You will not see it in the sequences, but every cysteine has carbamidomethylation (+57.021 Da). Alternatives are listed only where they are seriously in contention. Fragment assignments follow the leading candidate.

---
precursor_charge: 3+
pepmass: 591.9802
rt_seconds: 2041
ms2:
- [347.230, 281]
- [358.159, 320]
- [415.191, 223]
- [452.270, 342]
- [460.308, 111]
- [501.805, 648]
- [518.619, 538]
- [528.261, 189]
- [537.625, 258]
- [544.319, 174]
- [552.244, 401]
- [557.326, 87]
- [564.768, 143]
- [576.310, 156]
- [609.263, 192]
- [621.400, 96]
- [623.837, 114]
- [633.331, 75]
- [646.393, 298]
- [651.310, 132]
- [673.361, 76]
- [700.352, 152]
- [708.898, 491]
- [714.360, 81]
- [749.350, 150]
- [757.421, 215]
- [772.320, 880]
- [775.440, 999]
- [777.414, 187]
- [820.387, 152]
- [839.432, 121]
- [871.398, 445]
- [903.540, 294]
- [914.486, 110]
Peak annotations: y3+ (347.23) | y4+ (460.31) | y5+ (646.39) | y6+ (775.44) | y7+ (903.54) | y7++ (452.27) | y8++ (501.81) | y10++ (623.84) | y12++ (708.90) | y13++ (777.41) | y13+++ (518.62) | y14+++ (537.63) | b5+ (528.26) | b7+ (772.32) | b8+ (871.40) | b10++ (564.77) | b12++ (714.36) | y6-H2O+ (757.42) | internal IED (358.16)
Candidate: YGHGIEDVKEWILSK 0.99
Elemental formula: C82H124N20O24
Bonds covered: 10 of 14
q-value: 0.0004
Observed mass: 1772.919 Da
Order taken from the database: G4-I5, E6-D7, L13-K15

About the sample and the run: Organism of origin: Arabidopsis thaliana. Recorded for this sample: material: rosette leaf, StrepTactin affinity eluate. The sample was digested using trypsin. Which instrument? Q Exactive.